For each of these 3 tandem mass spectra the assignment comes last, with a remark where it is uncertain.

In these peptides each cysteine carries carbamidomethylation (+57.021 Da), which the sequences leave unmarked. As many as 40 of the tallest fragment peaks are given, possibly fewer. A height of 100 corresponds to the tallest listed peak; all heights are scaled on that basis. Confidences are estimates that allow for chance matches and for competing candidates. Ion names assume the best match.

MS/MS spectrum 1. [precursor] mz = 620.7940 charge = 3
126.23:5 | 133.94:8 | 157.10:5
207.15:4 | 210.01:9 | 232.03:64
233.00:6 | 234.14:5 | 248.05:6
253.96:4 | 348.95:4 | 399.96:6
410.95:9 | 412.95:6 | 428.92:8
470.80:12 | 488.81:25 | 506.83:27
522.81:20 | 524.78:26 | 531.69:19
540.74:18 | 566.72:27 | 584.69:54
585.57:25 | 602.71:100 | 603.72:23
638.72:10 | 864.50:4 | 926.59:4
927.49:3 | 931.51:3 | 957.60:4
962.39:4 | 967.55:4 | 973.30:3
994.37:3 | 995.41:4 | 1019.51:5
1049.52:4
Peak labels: no ion series assigned
Ranked matches: none found

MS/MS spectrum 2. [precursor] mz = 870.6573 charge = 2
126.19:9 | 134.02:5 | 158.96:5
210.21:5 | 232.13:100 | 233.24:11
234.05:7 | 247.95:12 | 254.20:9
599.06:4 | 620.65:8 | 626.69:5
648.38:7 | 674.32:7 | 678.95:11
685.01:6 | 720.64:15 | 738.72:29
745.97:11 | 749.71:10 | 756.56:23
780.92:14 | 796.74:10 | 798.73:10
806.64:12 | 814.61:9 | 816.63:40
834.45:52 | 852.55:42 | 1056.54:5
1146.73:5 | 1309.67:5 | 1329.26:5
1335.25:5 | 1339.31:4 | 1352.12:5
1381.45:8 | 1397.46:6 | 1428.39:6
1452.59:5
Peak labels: no ion series assigned
Ranked matches: unassigned

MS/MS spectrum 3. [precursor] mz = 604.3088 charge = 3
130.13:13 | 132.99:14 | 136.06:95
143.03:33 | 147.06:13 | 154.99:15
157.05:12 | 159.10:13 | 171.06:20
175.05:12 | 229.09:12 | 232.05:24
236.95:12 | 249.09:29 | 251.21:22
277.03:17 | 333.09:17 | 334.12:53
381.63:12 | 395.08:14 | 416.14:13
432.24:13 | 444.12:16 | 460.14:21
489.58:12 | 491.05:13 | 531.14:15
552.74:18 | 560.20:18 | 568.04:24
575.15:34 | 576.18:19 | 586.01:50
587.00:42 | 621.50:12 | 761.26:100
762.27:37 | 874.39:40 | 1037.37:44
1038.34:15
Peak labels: no ion series assigned
Ranked matches: none found

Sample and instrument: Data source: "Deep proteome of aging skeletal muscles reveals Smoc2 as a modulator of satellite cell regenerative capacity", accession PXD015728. The sample analysed here came from Homo sapiens. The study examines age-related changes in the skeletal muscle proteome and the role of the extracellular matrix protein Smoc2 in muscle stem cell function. Proteins were subjected to digestion with trypsin. Note that the instrument was Orbitrap Fusion Lumos. Low-resolution MS/MS; allow 0.5 m/z on fragment masses.